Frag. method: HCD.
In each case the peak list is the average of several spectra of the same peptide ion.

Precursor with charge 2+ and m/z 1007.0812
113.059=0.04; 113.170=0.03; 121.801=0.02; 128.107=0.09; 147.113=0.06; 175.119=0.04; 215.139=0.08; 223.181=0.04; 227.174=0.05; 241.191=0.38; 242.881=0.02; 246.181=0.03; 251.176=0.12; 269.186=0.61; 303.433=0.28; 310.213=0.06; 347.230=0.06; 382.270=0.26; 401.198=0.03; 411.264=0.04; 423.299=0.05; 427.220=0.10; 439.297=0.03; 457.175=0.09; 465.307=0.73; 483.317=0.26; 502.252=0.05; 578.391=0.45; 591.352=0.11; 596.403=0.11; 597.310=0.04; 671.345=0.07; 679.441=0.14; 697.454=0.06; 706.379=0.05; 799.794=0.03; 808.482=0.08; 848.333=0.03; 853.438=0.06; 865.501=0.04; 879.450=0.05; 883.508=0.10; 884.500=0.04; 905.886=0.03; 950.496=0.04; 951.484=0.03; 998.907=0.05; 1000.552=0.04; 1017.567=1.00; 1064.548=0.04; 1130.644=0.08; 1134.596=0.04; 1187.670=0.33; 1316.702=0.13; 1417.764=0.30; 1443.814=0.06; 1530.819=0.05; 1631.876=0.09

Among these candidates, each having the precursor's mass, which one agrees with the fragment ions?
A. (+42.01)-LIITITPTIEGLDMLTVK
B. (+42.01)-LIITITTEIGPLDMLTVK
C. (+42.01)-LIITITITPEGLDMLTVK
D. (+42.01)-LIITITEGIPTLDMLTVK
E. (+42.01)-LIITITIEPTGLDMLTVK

D, that is, (+42.01)-LIITITEGIPTLDMLTVK. Count of matched b and y ions: 14 for A, 14 for B, 14 for C, 18 for D and 14 for E.

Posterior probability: 99%
Annotation: a1 = 128.107, y1 = 147.113, IT internal = 215.139, II internal = 227.174, a2 = 241.191, y2 = 246.181, b2-H2O = 251.176, b2 = 269.186, y3 = 347.230, b3 = 382.270, ITEG internal = 401.198, PTLD internal = 427.220, b4-H2O = 465.307, b4 = 483.317, b5-H2O = 578.391, y5 = 591.352, b5 = 596.403, PTLDML internal = 671.345, b6-H2O = 679.441, b6 = 697.454, y6 = 706.379, b7-H2O = 808.482, b8-H2O = 865.501, b8 = 883.508, b8 13C = 884.500, y9-NH3 = 1000.552, y9 = 1017.567, y10 = 1130.644, y11 = 1187.670, y12 = 1316.702, y13 = 1417.764, y14 = 1530.819, y15 = 1631.876